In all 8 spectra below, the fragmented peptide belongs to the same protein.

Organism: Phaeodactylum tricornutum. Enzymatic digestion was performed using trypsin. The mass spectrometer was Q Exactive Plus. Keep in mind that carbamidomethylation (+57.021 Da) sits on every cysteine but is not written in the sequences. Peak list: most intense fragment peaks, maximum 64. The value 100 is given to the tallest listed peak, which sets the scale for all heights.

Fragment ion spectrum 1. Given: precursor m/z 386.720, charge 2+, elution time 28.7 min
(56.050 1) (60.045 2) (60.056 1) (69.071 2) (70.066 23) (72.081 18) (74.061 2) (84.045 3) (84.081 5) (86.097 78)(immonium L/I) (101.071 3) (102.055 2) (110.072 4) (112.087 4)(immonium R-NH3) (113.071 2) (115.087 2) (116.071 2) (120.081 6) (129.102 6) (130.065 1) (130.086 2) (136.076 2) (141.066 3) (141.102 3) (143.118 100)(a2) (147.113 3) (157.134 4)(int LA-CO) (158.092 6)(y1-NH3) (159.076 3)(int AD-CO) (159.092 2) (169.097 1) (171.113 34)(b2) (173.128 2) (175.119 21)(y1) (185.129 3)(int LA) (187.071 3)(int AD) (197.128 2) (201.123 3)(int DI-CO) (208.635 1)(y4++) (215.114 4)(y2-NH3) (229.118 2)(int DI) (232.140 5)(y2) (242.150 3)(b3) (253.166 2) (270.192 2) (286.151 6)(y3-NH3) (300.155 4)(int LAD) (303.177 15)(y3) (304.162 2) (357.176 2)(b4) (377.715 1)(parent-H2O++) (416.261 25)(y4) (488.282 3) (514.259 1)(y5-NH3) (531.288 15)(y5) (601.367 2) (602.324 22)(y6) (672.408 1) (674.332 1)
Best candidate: GLADIAGR
Assignment confidence: confident

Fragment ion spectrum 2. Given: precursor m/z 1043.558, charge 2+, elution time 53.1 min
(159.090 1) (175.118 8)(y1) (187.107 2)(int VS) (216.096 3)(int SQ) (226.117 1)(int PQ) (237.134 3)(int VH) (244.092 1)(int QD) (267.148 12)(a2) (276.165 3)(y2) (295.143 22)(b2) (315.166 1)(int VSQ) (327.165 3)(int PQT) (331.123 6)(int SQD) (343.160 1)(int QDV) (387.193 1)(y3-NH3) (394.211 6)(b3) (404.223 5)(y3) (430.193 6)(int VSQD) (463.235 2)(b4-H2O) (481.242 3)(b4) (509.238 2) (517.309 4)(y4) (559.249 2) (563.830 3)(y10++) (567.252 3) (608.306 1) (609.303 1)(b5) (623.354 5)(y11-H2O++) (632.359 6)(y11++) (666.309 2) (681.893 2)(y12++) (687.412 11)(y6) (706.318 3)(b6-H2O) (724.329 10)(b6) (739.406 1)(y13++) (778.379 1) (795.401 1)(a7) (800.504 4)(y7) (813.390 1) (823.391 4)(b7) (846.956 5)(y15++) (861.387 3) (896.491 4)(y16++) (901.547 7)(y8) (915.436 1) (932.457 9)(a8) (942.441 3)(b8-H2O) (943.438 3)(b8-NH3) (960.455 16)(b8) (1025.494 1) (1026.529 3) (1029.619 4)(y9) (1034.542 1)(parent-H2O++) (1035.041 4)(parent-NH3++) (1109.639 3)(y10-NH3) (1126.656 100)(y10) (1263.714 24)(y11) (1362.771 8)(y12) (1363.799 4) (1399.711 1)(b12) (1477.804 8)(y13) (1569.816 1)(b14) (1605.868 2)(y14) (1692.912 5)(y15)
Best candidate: FFVSQDVHPQTIGLIQTR
Assignment confidence: confident

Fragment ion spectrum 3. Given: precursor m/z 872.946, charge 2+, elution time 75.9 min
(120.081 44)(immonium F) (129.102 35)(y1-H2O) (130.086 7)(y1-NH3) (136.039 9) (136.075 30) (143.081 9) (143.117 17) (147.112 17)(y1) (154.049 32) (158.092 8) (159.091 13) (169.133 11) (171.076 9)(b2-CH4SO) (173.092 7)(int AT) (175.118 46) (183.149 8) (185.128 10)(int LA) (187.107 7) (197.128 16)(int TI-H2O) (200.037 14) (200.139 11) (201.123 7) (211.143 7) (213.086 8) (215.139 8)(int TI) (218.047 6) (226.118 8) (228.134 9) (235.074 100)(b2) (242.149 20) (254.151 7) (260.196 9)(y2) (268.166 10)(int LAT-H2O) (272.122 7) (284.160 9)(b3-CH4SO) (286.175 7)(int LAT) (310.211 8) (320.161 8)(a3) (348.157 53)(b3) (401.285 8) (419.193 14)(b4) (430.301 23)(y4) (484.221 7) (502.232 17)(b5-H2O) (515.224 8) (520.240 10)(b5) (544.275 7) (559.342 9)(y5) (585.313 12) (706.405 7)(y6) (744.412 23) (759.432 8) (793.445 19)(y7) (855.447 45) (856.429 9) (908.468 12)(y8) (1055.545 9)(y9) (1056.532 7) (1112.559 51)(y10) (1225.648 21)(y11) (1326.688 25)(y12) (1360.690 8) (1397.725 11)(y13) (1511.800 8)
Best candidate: SM(ox)LATIGFDSFEGLIK
Assignment confidence: confident

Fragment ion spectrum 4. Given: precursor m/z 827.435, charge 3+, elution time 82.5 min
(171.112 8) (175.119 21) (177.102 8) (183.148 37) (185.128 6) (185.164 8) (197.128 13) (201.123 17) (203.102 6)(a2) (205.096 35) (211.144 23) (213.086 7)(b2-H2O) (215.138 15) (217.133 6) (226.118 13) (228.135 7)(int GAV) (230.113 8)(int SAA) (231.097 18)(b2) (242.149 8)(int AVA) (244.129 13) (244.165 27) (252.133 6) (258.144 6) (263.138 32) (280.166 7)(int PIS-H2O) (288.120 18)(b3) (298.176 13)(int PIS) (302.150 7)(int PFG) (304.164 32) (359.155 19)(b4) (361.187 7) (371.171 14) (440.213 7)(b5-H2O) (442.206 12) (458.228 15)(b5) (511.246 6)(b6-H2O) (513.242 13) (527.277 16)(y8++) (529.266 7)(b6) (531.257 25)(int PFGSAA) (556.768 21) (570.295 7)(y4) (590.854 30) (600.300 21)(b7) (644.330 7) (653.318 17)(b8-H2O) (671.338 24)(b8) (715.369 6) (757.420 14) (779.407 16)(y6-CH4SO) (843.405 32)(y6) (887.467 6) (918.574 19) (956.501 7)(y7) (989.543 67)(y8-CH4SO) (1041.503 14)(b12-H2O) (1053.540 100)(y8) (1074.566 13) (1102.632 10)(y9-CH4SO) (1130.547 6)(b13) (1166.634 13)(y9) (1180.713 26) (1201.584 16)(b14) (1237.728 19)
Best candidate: TEGAVAAAPFGSAAILPISWM(ox)YIK
Assignment confidence: confident

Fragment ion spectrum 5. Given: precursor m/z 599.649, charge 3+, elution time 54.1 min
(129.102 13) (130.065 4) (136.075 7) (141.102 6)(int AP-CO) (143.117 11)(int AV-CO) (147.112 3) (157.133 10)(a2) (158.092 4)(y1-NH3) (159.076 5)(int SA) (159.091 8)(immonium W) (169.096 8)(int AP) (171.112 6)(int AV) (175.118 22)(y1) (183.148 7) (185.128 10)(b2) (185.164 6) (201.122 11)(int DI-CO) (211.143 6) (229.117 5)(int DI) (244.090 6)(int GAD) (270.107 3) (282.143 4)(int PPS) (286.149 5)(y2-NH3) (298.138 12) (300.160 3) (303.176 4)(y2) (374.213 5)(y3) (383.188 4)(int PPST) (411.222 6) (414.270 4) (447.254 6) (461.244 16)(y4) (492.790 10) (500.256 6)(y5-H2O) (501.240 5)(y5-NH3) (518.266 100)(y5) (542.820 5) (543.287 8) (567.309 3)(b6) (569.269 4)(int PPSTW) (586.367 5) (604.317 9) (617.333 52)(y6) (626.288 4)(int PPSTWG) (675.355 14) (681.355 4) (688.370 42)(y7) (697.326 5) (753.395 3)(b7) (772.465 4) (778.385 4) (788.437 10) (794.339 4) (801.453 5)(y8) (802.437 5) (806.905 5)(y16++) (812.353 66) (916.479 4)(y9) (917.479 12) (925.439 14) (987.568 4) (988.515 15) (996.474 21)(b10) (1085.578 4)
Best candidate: LAPPSTWGADIAVGSAQR
Assignment confidence: confident
Apparently also in the isolation window: LPAELAGWSVR (2+, m/z 599.83): b2 211.143, b4 411.222, y5 604.317, y6 675.355, y7 788.437, y8 917.479, y9 988.515

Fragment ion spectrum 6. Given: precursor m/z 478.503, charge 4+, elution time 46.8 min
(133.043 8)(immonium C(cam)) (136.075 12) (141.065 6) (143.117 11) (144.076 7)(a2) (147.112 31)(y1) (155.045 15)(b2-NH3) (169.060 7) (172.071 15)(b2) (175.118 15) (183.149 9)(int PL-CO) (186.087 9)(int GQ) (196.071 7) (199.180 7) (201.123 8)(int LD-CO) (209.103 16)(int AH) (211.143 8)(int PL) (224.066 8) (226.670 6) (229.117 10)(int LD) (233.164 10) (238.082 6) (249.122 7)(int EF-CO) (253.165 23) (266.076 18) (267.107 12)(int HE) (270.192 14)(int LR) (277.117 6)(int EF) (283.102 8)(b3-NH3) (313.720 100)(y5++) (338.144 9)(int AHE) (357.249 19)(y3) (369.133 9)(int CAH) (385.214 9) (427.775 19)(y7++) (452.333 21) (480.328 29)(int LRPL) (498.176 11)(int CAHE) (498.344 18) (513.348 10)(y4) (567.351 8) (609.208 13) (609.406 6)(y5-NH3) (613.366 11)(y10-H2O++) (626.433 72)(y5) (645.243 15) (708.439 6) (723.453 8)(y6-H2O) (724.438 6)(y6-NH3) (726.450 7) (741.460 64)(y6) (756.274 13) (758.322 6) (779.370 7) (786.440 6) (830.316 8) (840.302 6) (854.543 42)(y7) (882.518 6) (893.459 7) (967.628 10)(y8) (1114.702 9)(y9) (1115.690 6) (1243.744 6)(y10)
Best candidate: NGQCAHEFILDLRPLK
Assignment confidence: confident

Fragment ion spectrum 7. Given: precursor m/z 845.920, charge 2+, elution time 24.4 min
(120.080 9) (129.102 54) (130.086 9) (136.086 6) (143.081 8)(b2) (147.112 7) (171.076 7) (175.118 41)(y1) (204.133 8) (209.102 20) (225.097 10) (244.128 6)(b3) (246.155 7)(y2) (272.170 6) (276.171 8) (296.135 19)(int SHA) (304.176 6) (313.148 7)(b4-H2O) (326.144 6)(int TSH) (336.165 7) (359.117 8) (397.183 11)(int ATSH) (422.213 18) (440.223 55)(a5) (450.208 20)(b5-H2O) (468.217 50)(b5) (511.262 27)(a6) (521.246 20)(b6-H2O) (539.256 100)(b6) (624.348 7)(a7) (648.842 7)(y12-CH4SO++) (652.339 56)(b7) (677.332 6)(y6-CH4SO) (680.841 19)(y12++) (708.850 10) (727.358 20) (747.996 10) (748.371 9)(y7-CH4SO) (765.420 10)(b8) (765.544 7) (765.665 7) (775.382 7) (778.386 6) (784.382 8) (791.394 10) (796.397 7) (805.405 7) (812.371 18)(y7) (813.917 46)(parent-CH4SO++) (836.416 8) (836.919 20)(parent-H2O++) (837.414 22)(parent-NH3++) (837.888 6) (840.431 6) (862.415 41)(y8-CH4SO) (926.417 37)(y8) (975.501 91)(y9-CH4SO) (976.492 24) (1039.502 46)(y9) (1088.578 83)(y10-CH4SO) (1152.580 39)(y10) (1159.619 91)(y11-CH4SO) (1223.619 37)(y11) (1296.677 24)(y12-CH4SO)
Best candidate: AATSHAILNANYM(ox)AAR
Assignment confidence: confident

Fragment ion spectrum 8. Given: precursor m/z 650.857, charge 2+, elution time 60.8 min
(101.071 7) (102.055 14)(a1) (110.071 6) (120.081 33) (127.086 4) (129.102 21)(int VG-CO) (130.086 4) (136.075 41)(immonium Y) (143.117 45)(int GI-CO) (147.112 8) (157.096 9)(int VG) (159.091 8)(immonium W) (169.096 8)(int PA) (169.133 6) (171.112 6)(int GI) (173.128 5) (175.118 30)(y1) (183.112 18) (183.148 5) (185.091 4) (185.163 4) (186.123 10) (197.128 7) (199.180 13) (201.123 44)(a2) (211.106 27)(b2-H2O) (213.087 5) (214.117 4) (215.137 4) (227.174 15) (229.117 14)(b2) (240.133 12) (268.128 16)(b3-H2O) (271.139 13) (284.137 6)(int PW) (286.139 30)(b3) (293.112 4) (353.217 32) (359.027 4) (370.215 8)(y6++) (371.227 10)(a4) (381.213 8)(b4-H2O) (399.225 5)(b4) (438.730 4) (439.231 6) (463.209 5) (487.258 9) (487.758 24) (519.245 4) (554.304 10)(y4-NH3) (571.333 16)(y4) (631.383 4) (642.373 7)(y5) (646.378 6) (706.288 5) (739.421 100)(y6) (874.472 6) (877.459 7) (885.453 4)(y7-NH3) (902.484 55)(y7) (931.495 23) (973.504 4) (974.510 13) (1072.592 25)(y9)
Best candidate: EVGIYPAPWIR
Assignment confidence: confident

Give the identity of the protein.
Glycine cleavage system P protein (GDCP, B7G5Z8).

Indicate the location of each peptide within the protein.
SMLATIGFDSFEGLIK (51-66), FFVSQDVHPQTIGLIQTR (197-214), LAPPSTWGADIAVGSAQR (284-301), GLADIAGR (385-392), TEGAVAAAPFGSAAILPISWMYIK (784-807), AATSHAILNANYMAAR (816-831), NGQCAHEFILDLRPLK (844-859), EVGIYPAPWIR (955-965).

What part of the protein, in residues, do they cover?
Sequence coverage: 127/1005 residues, 13%.